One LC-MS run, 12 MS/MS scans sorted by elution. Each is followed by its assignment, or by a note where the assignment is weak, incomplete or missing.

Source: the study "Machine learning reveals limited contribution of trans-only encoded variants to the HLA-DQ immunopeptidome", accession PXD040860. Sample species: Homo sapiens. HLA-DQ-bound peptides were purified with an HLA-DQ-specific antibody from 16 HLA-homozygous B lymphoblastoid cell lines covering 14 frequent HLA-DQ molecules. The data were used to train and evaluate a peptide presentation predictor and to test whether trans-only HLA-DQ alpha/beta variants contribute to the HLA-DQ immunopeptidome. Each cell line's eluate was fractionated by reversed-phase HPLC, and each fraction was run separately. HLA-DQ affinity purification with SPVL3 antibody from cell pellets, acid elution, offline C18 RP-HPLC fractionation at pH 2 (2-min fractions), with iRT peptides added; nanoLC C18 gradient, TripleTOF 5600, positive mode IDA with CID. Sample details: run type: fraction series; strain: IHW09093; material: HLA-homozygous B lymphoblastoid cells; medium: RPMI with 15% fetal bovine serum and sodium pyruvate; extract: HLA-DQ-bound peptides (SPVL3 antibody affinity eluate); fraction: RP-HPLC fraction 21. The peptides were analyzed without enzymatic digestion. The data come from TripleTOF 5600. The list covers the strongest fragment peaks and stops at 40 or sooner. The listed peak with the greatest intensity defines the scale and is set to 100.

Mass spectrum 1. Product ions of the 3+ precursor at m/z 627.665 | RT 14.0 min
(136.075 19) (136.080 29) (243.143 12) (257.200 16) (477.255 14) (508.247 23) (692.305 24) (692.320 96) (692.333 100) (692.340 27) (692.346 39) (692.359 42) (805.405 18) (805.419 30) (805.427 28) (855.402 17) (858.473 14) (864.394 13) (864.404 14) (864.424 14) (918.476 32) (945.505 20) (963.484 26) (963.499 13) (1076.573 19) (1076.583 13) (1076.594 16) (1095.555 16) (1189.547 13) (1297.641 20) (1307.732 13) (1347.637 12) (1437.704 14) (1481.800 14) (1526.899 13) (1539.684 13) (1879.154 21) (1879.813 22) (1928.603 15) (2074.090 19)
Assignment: GGKYAATSQVLLPSKDVM[Oxidation]
Match probability: 90%
Annotated peaks:
immonium Y	136.075
b3	243.143
b5	477.255
y4	508.247
y6	692.333
y7	805.419
b17^2	858.473
b9	864.424
y8	918.476
b10-18	945.505
b10	963.484
b11	1076.573

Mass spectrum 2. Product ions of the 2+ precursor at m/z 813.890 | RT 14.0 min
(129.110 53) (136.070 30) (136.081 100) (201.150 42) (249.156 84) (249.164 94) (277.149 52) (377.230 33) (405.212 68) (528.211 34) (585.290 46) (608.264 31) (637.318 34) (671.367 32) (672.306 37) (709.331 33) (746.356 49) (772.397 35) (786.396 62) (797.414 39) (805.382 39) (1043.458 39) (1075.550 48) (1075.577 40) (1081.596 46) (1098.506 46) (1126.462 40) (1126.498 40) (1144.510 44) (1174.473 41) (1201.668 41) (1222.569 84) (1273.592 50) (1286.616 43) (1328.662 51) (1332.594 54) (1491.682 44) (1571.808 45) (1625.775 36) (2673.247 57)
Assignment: YLQM[Oxidation]NSLRAEDTAV
Match probability: 90%
Annotated peaks:
immonium R	129.110
a1	136.081
a2	249.156
b2	277.149
a3	377.230
b3	405.212
b13-18^2	746.356
prec-17^2	805.382
y10	1075.550
b10	1222.569
y12-18	1332.594
b13-18	1491.682

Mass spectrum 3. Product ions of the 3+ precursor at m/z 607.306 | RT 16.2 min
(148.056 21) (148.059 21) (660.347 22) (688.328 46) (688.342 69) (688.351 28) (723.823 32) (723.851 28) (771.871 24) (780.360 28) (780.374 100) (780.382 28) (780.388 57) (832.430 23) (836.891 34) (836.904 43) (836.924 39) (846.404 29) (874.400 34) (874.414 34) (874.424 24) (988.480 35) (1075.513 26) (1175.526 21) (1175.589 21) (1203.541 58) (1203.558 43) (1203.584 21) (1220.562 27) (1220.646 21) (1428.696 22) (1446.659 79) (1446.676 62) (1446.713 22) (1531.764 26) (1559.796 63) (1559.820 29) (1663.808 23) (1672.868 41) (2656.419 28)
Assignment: RPAAEYWNSQKDILE
Match probability: 99%
Annotated peaks:
y1	148.059
a6	660.347
b6	688.342
b12^2	723.851
b13-17^2	771.871
b13^2	780.382
y7	832.430
b14^2	836.924
b7	874.424
b8	988.480
b9	1075.513
b10	1203.558
b12-18	1428.696
b12	1446.676
a13	1531.764
b13	1559.796
y14	1663.808
b14	1672.868

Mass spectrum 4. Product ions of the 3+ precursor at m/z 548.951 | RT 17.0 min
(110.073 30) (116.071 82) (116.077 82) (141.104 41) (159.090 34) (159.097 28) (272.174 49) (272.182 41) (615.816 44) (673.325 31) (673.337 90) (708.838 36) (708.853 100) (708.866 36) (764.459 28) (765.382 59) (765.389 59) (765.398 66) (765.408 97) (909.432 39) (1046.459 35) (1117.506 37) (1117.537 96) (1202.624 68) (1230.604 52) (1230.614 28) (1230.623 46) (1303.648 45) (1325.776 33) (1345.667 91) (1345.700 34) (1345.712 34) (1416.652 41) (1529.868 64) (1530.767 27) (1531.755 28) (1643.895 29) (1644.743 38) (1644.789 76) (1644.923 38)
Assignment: IWDSYTTNKVHAIP
Match probability: 85%
Annotated peaks:
immonium H	110.073
y1	116.071
immonium W	159.090
a2	272.174
y11^2	615.816
b11^2	673.325
y12^2	673.337
b12^2	708.853
b13^2	765.389
y11	1230.623
b11	1345.667
b12	1416.652
y13	1531.755

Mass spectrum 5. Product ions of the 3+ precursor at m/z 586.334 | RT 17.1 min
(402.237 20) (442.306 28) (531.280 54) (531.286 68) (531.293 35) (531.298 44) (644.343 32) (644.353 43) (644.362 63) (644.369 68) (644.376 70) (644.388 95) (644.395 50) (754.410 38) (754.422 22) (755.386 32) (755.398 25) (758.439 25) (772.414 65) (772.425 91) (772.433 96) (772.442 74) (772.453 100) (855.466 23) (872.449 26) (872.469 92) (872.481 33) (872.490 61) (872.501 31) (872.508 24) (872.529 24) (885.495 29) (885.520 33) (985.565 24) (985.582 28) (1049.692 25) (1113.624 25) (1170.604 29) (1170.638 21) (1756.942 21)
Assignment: KLTVTSQNLQLENLR
Match probability: 99%
Annotated peaks:
y3	402.237
b4	442.306
y4	531.286
y5	644.376
y6-18	754.422
y6-17	755.398
b7	758.439
y6	772.433
b8-17	855.466
b8	872.481
y7	885.520
b9	985.565
b10	1113.624

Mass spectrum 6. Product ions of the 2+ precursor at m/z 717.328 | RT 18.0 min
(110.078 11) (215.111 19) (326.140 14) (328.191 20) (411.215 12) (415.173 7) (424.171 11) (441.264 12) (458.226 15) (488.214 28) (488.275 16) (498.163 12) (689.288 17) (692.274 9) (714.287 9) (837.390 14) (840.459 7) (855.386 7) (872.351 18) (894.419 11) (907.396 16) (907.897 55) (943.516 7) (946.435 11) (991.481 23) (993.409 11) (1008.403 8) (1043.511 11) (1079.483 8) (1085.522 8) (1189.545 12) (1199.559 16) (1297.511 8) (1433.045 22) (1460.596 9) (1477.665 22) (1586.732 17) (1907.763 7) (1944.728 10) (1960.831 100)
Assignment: DVIITDSSDPM[Oxidation]GPA
Match probability: 90%
Annotated peaks:
b2	215.111
b3	328.191
b4	441.264
y5	488.214
b9	946.435
y10	993.409
b10	1043.511

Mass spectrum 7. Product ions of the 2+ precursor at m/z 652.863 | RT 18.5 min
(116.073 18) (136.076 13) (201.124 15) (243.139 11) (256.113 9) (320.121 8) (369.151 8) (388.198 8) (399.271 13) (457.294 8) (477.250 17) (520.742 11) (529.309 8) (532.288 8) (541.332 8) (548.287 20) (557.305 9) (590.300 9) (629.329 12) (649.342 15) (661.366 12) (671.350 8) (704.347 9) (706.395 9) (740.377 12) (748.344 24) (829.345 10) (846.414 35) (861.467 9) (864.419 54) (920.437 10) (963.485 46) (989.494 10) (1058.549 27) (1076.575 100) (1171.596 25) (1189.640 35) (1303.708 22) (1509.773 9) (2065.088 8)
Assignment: GGKYAATSQVLLP
Match probability: 99%
Annotated peaks:
y1	116.073
immonium Y	136.076
b3	243.139
b4-18	388.198
b5	477.250
b6	548.287
b7	649.342
b9-18	846.414
b9	864.419
b10	963.485
b11-18	1058.549
b11	1076.575
b12	1189.640

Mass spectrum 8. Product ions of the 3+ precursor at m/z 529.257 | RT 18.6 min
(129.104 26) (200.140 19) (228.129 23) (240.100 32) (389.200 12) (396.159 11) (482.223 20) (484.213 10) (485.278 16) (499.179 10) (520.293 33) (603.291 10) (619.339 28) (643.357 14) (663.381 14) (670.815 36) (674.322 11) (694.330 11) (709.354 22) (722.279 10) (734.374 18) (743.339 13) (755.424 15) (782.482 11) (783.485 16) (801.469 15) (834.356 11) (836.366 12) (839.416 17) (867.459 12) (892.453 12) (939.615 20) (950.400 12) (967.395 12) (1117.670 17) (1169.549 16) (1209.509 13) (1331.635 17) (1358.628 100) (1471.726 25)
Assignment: NIEEHASADVEKMI
Match probability: 90%
Annotated peaks:
a2	200.140
b2	228.129
int(EEH)	396.159
b9^2	484.213
y4	520.293
y5	619.339
y12-18^2	670.815
b6	694.330
y6	734.374
b8-18	834.356
y8	892.453
b9-17	950.400
b9	967.395
y12	1358.628
y13	1471.726

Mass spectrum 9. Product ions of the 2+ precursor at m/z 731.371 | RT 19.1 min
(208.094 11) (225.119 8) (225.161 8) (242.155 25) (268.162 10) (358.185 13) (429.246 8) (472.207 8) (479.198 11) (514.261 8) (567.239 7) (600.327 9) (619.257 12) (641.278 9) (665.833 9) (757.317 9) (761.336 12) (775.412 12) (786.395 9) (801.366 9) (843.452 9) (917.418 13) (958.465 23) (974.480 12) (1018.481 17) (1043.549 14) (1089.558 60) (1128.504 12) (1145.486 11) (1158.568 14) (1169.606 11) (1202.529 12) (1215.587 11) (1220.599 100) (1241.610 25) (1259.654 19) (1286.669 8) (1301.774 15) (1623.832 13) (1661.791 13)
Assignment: LQMNSLRAEDTAL
Match probability: 99%
Annotated peaks:
b2-17	225.119
b2	242.155
b12^2	665.833
y7	775.412
b7	843.452
y9-17	958.465
b9	1043.549
y10	1089.558
b10	1158.568
y11	1220.599
b11-18	1241.610
b11	1259.654

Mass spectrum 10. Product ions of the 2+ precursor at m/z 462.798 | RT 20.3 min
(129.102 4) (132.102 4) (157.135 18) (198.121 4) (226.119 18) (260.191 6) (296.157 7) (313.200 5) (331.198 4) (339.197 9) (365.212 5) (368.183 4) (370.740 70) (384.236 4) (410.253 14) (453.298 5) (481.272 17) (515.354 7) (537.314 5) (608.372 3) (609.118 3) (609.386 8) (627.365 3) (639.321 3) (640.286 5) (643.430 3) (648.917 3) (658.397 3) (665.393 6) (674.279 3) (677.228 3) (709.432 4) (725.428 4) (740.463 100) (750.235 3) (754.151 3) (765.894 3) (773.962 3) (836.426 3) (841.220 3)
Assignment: ALPQIAAKI
Match probability: 75%
Annotated peaks:
y1	132.102
a2	157.135
int(PQ-28)	198.121
int(PQ)	226.119
y2	260.191
int(LPQ)	339.197
y7^2	370.740
b4	410.253
int(PQIAA)	481.272
y5	515.354
y6	643.430
b7	665.393
y7	740.463

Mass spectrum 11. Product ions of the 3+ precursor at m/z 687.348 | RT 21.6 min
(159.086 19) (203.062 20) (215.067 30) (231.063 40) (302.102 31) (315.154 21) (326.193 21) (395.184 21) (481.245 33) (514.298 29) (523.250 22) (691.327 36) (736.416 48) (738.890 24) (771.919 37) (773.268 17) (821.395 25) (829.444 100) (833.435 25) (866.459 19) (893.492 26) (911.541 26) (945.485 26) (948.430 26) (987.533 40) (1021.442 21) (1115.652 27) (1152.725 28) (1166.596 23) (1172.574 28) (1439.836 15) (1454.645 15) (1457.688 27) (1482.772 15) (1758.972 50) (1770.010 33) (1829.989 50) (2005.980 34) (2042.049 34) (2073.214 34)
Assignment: DDATDAWGIKVERVEIKD
Match probability: 99%
Annotated peaks:
a2	203.062
b2	231.063
b3	302.102
y12^2	736.416
y13^2	771.919
y14^2	829.444
y8	987.533
y9	1115.652
b11	1172.574
b13	1457.688
y15	1758.972
y16	1829.989

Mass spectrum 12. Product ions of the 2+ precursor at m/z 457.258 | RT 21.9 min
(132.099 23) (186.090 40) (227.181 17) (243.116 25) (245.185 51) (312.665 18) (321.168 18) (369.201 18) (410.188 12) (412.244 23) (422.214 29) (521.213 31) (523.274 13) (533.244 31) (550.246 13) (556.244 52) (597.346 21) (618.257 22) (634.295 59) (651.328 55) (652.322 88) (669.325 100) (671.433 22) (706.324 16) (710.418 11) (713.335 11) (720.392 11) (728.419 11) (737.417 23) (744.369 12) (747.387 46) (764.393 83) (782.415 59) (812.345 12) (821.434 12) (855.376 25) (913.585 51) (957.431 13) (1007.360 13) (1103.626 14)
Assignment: GQGQGQLLI
Match probability: 80%
Other candidates: GQGGQLQLL (confidence 5%)
Annotated peaks (best match):
y1	132.099
b2	186.090
b3	243.116
y2	245.185
b5-18	410.188
b6	556.244
b7-18	651.328
b7-17	652.322
b7	669.325
y6	671.433
y7	728.419
b8-18	764.393
b8	782.415